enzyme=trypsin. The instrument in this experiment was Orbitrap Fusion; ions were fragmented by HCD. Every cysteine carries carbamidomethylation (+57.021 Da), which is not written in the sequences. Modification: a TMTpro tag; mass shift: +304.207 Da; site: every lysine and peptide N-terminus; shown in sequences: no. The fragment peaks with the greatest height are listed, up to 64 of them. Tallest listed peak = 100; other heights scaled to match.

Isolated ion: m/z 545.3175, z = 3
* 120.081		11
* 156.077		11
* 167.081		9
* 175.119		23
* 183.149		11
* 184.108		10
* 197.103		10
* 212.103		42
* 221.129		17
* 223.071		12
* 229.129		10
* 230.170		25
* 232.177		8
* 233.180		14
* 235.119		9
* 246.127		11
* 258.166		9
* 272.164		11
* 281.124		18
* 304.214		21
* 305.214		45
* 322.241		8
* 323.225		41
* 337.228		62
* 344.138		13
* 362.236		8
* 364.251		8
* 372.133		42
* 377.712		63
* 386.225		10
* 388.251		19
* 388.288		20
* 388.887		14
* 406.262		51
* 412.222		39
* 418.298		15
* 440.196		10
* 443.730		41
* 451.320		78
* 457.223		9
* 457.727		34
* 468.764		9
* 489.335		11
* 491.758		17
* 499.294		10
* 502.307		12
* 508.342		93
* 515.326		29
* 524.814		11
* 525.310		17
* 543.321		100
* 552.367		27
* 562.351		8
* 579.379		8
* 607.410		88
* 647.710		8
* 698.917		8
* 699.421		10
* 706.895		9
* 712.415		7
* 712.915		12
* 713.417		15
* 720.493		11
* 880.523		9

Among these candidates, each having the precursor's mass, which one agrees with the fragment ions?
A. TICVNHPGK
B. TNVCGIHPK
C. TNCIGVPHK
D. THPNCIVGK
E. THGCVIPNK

Option D, THPNCIVGK.

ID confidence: secure, 99%
Explained peaks: 543.321 b2; 508.342 y2; 607.410 y3; 451.320 y1; 377.712 b4(2+); 406.262 b1; 305.214 cleaved tag; 372.133 internal-PNC; 212.103 internal-PN; 457.727 b5(2+); 515.326 a2; 525.310 b2-H2O; 272.164 b2(2+); 720.493 y4; 184.108 internal-PN-CO; 880.523 y5; 235.119 internal-HP